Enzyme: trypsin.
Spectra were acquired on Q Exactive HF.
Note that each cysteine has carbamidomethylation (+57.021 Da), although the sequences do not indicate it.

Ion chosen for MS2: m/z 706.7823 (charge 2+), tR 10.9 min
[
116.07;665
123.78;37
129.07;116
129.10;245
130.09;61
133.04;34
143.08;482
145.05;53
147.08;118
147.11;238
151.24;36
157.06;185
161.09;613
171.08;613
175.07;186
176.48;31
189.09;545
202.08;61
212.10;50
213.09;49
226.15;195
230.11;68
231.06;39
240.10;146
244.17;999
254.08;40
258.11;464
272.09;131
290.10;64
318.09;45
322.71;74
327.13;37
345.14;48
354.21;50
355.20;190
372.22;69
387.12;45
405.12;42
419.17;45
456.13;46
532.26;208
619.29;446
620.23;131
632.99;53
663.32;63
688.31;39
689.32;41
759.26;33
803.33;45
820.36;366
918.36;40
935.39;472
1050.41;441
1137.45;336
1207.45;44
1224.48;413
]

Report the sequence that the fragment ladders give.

A precursor at m/z 706.7823 with charge 2+ means a neutral mass of 1411.550 Da.

y ladder as read from the C-terminus, with water plus a proton (19.018) as the base:
y1 147.11: +128.09 = K
y2 244.17: +97.06 = P
y3 372.22: +128.05 = Q
y4 532.26: +160.04 = C(+57.02)
y5 619.29: +87.03 = S
y7 820.36: +201.07 = a mass that would fit N + S
y8 935.39: +115.03 = D
y9 1050.41: +115.02 = D
y10 1137.45: +87.04 = S
y11 1224.48: +87.03 = S
From the last y ion to the intact peptide (MH+): 188.08 = a mass that would fit G + M, or S + T

That gives [188.08]SSDD[201.07]SCQPK; these steps do not settle the rest.

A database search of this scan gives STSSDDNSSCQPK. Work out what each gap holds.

ST weighs 188.080, for the gap of 188.08.
NS weighs 201.075, for the gap of 201.07.
The whole peptide comes to 1411.552 Da, against 1411.550 measured.

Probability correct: 0.99
Interpreted peaks: 244.17 is y2 | 161.09 is a2 | 171.08 is b2-H2O | 189.09 is b2 | 935.39 is y8 | 258.11 is b3-H2O | 619.29 is y5 | 1050.41 is y9 | 1224.48 is y11 | 820.36 is y7 | 1137.45 is y10 | 129.10 is y1-H2O | 147.11 is y1 | 532.26 is y4 | 226.15 is y2-H2O | 355.20 is y3-NH3 | 175.07 is int SS | 157.06 is int SS-H2O | 272.09 is int SSD-H2O | 147.08 is int SS-CO | 372.22 is y3 | 290.10 is int SSD | 202.08 is int NS | 130.09 is y1-NH3 | 354.21 is y3-H2O | 345.14 is b4-H2O | 803.33 is y7-NH3 | 318.09 is int SDD | 1207.45 is y11-NH3 | 405.12 is int SSDD | 918.36 is y8-NH3 | 231.06 is int DD | 688.31 is y6-H2O | 133.04 is imm(C(cam))